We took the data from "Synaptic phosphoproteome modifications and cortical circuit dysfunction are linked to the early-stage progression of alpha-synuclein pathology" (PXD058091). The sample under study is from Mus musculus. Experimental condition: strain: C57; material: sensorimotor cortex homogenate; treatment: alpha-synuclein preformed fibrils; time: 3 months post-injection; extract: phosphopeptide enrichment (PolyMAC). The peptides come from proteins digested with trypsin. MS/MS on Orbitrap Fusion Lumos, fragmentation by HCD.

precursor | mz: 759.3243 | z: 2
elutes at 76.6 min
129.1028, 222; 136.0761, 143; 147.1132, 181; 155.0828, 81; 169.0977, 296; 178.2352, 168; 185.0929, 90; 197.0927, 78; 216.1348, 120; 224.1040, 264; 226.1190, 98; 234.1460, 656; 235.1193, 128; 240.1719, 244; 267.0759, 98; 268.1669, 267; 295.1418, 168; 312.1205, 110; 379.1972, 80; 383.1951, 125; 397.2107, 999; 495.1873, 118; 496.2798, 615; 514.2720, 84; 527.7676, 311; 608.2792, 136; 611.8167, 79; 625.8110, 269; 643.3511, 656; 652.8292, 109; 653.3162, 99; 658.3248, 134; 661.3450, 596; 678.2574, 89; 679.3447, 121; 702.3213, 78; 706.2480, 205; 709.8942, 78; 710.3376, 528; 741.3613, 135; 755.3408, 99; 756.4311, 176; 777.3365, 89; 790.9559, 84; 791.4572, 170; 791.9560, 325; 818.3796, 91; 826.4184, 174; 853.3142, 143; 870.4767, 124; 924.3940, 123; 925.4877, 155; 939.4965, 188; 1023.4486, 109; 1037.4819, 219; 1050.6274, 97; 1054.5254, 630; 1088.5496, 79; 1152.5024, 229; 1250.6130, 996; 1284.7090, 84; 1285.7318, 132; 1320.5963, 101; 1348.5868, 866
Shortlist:
1. VS(ph)VDS(ph)NLFVYSK, probability 99%
Modifications: phosphorylation on S2 and phosphorylation on S5
Elemental formula: C62H98N14O26P2
Calculated mass: 1516.6252 Da
Precursor error: +5.8 ppm
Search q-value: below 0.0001
Species: Mus musculus
Observed mass: 1516.634 Da
Order not shown by the fragments: V1-S2
Peaks accounted for: 147.11 (y1) | 234.15 (y2) | 397.21 (y3) | 496.28 (y4) | 643.35 (y5) | 756.43 (y6) | 870.48 (y7) | 1037.48 (y8) | 1152.50 (y9) | 267.08 (b2) | 129.10 (y1-H2O) | 216.13 (y2-H2O) | 379.20 (y3-H2O) | 939.50 (y8-H3PO4) | 1054.53 (y9-H3PO4) | 527.77 (y9-H3PO4++) | 1320.60 (y11-H3PO4) | 169.10 (b2-H3PO4) | 268.17 (b3-H3PO4) | 383.20 (b4-H3PO4) | 924.39 (b8-H3PO4) | 710.34 (prec-H3PO4++) | 136.08 (imm. Y)